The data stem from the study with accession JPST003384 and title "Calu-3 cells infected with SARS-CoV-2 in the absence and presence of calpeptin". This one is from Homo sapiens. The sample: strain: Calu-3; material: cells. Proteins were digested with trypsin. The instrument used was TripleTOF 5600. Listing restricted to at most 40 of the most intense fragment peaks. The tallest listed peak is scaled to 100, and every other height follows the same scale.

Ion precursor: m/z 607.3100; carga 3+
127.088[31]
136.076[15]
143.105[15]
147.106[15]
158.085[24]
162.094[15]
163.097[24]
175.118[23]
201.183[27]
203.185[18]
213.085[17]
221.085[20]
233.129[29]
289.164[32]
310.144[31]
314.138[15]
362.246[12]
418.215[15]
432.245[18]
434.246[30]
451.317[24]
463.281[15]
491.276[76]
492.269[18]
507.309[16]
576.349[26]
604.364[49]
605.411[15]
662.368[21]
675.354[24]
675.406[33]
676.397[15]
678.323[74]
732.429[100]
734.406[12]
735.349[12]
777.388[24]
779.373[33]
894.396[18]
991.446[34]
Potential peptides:
* (itraq8)-GEIAGPPDTPYEGGR	99%
Formula: C72[13C]7H122N21[15N]O27
Monoisotopic mass: 1818.9055 Da
Intensity explained: 51%
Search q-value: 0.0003
Protein: Ubiquitin-conjugating enzyme E2 K (UBE2K, P61086)
Species: Homo sapiens
Order taken from the database: G1-E2, P10-E12
Assignments: {"136.076": "immonium Y", "175.118": "y1", "289.164": "y3", "310.144": "internal-PPD", "314.138": "internal-PDT", "463.281": "a2", "491.276": "b2", "604.364": "b3", "675.406": "b4", "678.323": "y6", "732.429": "b5", "779.373": "y7", "894.396": "y8", "991.446": "y9"}